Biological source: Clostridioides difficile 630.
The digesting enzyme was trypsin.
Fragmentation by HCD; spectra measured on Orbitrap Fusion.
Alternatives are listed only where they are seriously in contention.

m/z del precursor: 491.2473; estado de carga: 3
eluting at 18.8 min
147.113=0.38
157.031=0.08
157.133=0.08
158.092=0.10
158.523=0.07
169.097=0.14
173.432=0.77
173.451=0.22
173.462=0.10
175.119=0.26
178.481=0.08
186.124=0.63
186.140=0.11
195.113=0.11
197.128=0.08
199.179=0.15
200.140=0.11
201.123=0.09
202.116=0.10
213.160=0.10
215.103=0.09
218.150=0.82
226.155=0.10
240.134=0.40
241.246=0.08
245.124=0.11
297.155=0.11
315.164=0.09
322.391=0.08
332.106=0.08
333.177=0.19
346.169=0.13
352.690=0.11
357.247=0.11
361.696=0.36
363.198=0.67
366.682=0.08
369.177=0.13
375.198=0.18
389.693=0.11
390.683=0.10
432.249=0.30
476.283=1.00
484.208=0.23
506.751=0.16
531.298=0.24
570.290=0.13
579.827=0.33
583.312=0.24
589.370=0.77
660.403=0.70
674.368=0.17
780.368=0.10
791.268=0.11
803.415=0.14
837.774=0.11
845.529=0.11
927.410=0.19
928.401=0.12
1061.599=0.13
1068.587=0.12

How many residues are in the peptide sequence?
Residues: 13.

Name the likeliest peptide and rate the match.
(pyro)-QKEDGKEEIVDAK
Conf.: 99%

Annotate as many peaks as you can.
147.113 -> y1, 200.140 -> y2-H2O, 201.123 -> y2-NH3, 218.150 -> y2, 240.134 -> b2, 315.164 -> y3-H2O, 333.177 -> y3, 369.177 -> b3, 390.683 -> b7-H2O(2+), 432.249 -> y4, 484.208 -> b4, 570.290 -> b10(2+), 674.368 -> y6, 803.415 -> y7, 927.410 -> b8

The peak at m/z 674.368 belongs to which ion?
m/z 674.368 is y6: the last 6 residues (EIVDAK), charge 1+.

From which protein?
Heat shock protein 90 (Heat shock protein HtpG)(High temperature protein G) (htpG, Q18D10), residues 229 to 241.

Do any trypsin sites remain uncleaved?
2 in total, after K2 and K6.

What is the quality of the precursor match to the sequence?
Calc. m/z 491.2473, error -0.1 ppm.